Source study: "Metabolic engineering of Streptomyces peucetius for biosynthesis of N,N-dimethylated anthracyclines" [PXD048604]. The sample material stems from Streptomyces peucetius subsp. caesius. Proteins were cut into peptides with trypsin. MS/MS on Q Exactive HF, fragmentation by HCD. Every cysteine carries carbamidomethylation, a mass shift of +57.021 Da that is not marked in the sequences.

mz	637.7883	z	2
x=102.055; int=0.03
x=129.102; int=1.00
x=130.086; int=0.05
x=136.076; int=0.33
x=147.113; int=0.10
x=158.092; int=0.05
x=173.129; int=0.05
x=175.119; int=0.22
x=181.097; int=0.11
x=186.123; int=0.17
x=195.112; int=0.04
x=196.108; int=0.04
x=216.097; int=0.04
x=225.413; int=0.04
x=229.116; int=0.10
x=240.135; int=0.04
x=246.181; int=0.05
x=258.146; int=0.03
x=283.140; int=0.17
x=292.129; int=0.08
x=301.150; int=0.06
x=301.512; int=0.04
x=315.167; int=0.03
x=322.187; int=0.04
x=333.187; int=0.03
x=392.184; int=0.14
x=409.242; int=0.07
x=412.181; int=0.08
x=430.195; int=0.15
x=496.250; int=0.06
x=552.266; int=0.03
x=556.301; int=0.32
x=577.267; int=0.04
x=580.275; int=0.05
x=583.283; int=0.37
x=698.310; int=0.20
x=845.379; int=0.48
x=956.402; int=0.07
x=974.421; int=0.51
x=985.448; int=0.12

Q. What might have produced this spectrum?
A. DGKEFDSSYAR (very strong, 99%)

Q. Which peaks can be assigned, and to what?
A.
Imm-E: 102.055
Imm-Y: 136.076
y1-NH3: 158.092
y1: 175.119
int(GK): 186.123
int(KE-H2O): 240.135
int(KE): 258.146
b3-H2O: 283.140
b3: 301.150
int(GKE): 315.167
b4-H2O: 412.181
b4: 430.195
y4: 496.250
b5: 577.267
y10^2: 580.275
y5: 583.283
y6: 698.310
y7: 845.379
y8-H2O: 956.402
y8: 974.421

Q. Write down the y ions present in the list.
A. y1, y4, y5, y6, y7, y8 and y10.

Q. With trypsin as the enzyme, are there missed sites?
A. 1 left uncut: after K3.